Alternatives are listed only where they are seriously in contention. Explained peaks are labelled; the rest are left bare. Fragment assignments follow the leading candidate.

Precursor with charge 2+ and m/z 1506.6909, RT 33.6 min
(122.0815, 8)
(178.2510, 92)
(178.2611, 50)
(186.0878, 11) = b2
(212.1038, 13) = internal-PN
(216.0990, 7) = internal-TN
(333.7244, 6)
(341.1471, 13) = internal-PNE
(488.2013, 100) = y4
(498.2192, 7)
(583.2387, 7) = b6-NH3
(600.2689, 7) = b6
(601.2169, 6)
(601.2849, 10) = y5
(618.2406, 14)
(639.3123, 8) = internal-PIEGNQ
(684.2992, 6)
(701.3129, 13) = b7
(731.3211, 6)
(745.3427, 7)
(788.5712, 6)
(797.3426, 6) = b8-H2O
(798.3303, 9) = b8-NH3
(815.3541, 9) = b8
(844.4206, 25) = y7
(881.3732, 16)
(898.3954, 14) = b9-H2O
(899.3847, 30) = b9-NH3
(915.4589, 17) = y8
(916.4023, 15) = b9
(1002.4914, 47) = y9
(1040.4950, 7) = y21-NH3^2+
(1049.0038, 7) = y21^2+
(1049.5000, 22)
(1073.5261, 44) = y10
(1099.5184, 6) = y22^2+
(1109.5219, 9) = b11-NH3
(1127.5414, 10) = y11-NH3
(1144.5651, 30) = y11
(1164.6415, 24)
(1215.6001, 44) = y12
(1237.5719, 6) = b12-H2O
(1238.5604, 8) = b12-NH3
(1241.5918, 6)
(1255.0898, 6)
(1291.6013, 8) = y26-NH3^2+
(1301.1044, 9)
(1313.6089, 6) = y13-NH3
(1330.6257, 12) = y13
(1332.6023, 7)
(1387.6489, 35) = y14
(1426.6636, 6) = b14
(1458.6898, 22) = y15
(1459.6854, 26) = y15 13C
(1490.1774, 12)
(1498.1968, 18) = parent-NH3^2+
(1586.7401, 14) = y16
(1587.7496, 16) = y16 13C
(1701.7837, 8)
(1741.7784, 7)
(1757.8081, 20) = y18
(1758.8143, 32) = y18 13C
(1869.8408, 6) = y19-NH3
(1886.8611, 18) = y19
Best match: GQLN(deam)GETNTPIEGNQAGDAAASARSLPNEE
How sure: probable, 95%
Runners-up: -
Formula: C121H194N38O52
Calculated mass: 3011.3704 Da
Precursor mass error: -1.1 ppm
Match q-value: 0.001
Source protein: Protein SON (SON, P18583)
Precursor neutral mass: 3011.367 Da
Order not shown by the fragments: G1-Q2, L3-E6, P10-I11, G13-N14, R24-S25, P27-E30

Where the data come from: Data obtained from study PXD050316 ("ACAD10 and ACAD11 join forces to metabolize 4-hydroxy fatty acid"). The sample was prepared from Homo sapiens. Conditions of this sample: material: cell lysate affinity pull-down; extract: anti-HA pull-down. enzyme=Glu-C. Fragmentation by HCD; spectra measured on Orbitrap Fusion Lumos.